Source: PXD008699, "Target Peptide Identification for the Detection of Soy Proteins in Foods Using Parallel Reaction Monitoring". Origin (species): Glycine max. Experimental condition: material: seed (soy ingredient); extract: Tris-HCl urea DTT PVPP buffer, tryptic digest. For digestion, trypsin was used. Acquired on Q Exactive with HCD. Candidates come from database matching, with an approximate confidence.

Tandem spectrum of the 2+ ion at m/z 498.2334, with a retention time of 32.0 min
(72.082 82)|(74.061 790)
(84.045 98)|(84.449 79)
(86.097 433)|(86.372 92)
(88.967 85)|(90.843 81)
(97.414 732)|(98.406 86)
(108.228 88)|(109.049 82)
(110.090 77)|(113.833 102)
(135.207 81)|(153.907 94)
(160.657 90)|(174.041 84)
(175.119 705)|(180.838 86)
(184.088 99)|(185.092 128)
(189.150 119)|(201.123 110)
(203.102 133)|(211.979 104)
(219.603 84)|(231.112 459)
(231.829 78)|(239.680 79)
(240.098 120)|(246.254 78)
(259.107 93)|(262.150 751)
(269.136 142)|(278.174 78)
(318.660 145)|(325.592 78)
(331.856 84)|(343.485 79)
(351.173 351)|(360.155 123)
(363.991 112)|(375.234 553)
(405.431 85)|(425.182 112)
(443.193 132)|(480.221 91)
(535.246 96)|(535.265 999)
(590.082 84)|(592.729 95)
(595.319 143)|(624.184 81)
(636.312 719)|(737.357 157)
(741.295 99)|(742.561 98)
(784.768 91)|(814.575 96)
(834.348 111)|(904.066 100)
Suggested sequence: [Gln->pyro-Glu]-QFTTC[Carbamidomethyl]LSR
Confidence: firm
Elemental formula: C42H66N12O14S; Share of listed intensity explained: 56%; Backbone bonds with an ion: 6 of 7; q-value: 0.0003; Measured neutral mass: 994.452 Da
Marked peaks:
immonium T	74.061
a1+	84.045
immonium L/I	86.097
y1+	175.119
internal TT-H2O	185.092
internal LS	201.123
internal TT	203.102
a2+	231.112
b2+	259.107
y2+	262.150
y5++	318.660
b3+	360.155
y3+	375.234
b4-H2O+	443.193
y4+	535.265
y5+	636.312
y6+	737.357